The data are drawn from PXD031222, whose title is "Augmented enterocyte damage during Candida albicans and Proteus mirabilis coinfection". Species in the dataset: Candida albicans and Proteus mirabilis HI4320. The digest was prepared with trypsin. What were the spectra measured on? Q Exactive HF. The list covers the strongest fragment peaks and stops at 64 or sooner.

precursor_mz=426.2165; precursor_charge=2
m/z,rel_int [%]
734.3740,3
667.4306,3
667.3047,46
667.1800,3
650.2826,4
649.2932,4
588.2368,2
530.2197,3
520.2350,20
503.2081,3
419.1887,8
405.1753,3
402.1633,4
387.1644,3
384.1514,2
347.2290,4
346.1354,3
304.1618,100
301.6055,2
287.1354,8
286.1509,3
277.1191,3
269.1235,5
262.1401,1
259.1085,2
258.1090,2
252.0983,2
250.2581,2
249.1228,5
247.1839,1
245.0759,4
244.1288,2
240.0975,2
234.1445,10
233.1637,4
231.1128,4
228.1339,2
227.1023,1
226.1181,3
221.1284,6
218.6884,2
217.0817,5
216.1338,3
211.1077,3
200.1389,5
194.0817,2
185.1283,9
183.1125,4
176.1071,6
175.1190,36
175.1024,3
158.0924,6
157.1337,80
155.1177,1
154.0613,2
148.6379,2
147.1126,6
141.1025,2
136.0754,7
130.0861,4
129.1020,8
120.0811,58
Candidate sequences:
- AIFTDER 99%
Monoisotopic mass: 850.4185 Da
Intensity explained: 76%
Backbone bonds with an ion: 5 of 6
Organism: Proteus mirabilis
Neutral mass: 850.418 Da
Fragment ions:
175.1190	y1
304.1618	y2
419.1887	y3
520.2350	y4
667.3047	y5
185.1283	b2
158.0924	y1-NH3
286.1509	y2-H2O
287.1354	y2-NH3
402.1633	y3-NH3
503.2081	y4-NH3
649.2932	y5-H2O
650.2826	y5-NH3
157.1337	a2
217.0817	internal-TD
221.1284	internal-FT-CO
231.1128	internal-FT-H2O
245.0759	internal-DE
249.1228	internal-FT
120.0811	F immonium